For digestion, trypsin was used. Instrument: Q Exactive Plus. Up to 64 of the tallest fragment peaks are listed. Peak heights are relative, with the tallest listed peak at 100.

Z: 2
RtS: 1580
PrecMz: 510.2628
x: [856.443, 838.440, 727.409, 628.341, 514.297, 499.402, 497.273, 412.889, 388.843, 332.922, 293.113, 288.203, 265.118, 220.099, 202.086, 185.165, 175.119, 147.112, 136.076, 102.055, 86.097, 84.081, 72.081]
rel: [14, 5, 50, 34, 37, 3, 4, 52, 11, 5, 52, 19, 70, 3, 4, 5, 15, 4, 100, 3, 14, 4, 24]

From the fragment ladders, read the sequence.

Since the precursor at m/z 510.2628 has charge 2+, its neutral mass is 1018.511 Da.

y-ion ladder, read starting at the C-terminus, from H2O plus a proton (19.018):
y1 175.119: +156.101 = R
y2 288.203: +113.084 = L/I
y4 514.297: +226.094 = a gap that fits E + P (order open)
y5 628.341: +114.044 = N
y6 727.409: +99.068 = V
y7 856.443: +129.034 = E
Interval from the last y ion to the full peptide (MH+): 163.08 = Y

Putting the steps together: YEVN[226.094]LR. This is not a full sequence. Any L could be I.

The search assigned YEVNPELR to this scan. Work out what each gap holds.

226.094 = PE (calculated 226.095)
Total: 1018.508 Da calculated, 1018.511 Da from the precursor.

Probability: 0.99
Ions assigned: y1 at 175.119, y2 at 288.203, y4 at 514.297, y5 at 628.341, y6 at 727.409, y7 at 856.443, b2 at 293.113, y4-NH3 at 497.273, y7-H2O at 838.440, a2 at 265.118, immonium V at 72.081, immonium L/I at 86.097, immonium E at 102.055, immonium Y at 136.076